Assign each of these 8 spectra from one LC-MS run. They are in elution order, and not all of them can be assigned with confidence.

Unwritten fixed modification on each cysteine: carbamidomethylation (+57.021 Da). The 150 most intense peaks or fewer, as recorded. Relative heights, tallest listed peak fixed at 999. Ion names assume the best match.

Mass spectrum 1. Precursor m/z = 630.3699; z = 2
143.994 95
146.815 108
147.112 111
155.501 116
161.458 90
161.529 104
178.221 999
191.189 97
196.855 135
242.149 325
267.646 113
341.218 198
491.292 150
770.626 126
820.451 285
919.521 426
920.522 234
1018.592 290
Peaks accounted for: 147.112: y1 | 820.451: y7 | 919.521: y8 | 1018.592: y9 | 242.149: b3 | 341.218: b4 | 920.522: y8 M+1
Top candidate: AAVVVSK(gg)SGSLK, probability 90%
Formula: C54H98N16O18
Precursor error: +0.6 ppm
Cleavages seen: 4 of 11

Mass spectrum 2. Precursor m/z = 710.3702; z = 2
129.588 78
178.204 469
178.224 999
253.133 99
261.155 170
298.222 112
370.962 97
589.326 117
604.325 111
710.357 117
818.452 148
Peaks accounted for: 261.155: y2 | 604.325: y5 | 818.452: y7
Top candidate: ETEK(gg)TLTELNK, probability 90%
Formula: C59H102N16O24
Precursor error: +0.4 ppm
Cleavages seen: 3 of 10

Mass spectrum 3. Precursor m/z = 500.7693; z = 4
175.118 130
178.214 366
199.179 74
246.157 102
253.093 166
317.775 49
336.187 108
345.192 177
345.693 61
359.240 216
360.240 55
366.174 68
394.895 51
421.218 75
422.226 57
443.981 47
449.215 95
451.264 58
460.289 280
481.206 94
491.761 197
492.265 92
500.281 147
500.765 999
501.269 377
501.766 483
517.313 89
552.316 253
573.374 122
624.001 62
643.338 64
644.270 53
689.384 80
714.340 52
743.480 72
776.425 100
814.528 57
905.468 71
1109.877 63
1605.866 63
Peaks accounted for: 175.118: y1 | 246.157: y2 | 359.240: y3 | 460.289: y4 | 573.374: y5 | 743.480: y7 | 253.093: b2 | 366.174: b3 | 481.206: b4 | 644.270: b5 | 360.240: y3 M+1
Top candidate: DHIDYQKDK(gg)VALTLAR, probability 55% / DHIDYQK(gg)DKVALTLAR, probability 40%
These differ only in where the modification sits.

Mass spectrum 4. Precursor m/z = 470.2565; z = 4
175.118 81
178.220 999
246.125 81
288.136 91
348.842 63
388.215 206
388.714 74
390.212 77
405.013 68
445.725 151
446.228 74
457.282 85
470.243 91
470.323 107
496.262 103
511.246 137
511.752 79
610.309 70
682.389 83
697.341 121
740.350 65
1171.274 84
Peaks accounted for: 175.118: y1 | 496.262: y4 | 610.309: y5 | 697.341: y6 | 457.282: b3 | 682.389: b5
Top candidate: K(gg)TLPQICLLSNPHSR, probability 90%
Formula: C80H136N26O24S
Precursor error: +1.5 ppm
Cleavages seen: 6 of 14

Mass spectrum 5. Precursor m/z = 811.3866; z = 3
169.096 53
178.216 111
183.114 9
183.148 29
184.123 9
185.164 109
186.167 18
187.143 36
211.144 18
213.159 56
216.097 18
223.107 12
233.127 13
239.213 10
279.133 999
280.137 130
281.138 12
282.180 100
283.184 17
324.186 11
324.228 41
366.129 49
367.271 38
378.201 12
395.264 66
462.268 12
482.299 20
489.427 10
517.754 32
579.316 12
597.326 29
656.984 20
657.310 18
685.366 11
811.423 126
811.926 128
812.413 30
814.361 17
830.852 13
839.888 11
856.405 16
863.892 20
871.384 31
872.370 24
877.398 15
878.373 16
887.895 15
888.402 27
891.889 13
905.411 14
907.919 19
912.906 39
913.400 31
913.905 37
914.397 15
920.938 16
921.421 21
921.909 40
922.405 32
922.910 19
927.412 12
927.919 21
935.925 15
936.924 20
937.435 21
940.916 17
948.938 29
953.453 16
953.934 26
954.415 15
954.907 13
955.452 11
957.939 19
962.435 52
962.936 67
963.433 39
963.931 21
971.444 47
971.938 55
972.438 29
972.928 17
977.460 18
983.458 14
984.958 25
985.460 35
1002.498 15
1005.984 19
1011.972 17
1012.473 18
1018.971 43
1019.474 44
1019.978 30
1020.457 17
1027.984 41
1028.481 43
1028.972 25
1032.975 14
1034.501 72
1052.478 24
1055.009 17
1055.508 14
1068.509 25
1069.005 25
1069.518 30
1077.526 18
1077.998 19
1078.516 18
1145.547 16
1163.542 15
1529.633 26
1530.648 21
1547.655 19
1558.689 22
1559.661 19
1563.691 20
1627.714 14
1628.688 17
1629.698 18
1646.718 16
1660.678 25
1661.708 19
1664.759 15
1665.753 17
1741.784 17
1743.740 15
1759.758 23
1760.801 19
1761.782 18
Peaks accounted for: 921.421: b7 | 1034.501: b8 | 517.754: b8^2 | 977.460: b15^2 | 1077.998: b17^2 | 877.398: y14-NH3^2 | 912.906: y15-NH3^2 | 913.400: y15-NH3^2 M+1 | 913.905: y15-NH3^2 M+2
Top candidate: YK(gg)NAAQMLTRDRDFENSMK, probability 60% / anything else, probability 40%

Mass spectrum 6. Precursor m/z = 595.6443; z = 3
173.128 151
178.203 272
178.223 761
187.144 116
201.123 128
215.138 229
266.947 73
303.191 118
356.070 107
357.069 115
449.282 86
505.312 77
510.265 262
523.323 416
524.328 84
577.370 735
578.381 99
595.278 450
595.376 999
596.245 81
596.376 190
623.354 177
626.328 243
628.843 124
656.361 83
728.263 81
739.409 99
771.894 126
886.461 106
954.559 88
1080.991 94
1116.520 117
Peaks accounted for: 626.328: y5 | 739.409: y6 | 886.461: y7 | 1116.520: y9 | 771.894: y12^2 | 215.138: a2
Top candidate: EIAK(gg)LDDFLDLNHK, probability 90%
Formula: C79H125N21O26
Precursor error: +0.3 ppm
Cleavages seen: 5 of 13

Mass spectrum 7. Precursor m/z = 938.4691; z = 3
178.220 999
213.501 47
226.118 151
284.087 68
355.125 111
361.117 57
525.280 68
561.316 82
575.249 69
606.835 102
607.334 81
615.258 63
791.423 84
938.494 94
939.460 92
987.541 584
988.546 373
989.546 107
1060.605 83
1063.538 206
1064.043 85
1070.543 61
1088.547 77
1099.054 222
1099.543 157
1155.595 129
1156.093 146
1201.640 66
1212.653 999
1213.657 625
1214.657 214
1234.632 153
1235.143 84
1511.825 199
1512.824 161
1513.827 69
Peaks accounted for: 561.316: y4 | 791.423: y6 | 987.541: y8 | 1212.653: y10 | 606.835: y10^2 | 1511.825: y12 | 615.258: b6 | 1155.595: y19-H2O^2 | 284.087: b3-H2O | 355.125: b4-H2O | 226.118: internal PQ | 361.117: internal CEA | 525.280: internal GK(gg)PQ | 607.334: y10^2 M+1 | 988.546: y8 M+1 | 989.546: y8 M+2 | 1156.093: y19-H2O^2 M+1 | 1213.657: y10 M+1 | 1214.657: y10 M+2 | 1512.824: y12 M+1 | 1513.827: y12 M+2
Top candidate: EGDALELTCEAIGK(gg)PQPVMVTWVR, probability 90%
Formula: C122H197N33O39S2
Precursor error: -1.2 ppm
Cleavages seen: 6 of 23

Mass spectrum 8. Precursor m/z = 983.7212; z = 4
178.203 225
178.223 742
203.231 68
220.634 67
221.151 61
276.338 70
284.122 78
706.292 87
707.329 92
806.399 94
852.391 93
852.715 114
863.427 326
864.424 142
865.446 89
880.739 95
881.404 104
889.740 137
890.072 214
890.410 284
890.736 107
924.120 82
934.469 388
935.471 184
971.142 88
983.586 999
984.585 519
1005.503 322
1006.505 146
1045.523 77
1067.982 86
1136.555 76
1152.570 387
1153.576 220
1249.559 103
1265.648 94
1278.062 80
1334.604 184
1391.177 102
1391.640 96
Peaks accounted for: 707.329: y6 | 806.399: y7 | 863.427: y8 | 934.469: y9 | 1005.503: y10 | 1152.570: y11 | 1265.648: y12 | 889.740: b23^3 | 1249.559: b11-NH3 | 284.122: internal PEG | 864.424: y8 M+1 | 890.072: b23^3 M+1 | 890.410: b23^3 M+2 | 935.471: y9 M+1 | 1006.505: y10 M+1 | 1153.576: y11 M+1
Top candidate: SPNCQGLMHLQGK(gg)PVCSFDPEGLIFAAGVNSEMVK, probability 60% / anything else, probability 40%

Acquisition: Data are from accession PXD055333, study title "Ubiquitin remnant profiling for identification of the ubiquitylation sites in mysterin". The biological material was derived from Homo sapiens. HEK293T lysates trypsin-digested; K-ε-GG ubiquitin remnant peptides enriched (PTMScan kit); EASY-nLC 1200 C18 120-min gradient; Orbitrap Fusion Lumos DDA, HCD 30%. Recorded for this sample: strain: HEK293T; material: cells; genotype: mysterin ATPase mutant (K2426A/K2775A) overexpression; extract: K-ε-GG ubiquitin remnant peptide enrichment. Enzyme used for proteolysis: trypsin. Which instrument and fragmentation? Orbitrap Fusion Lumos and HCD.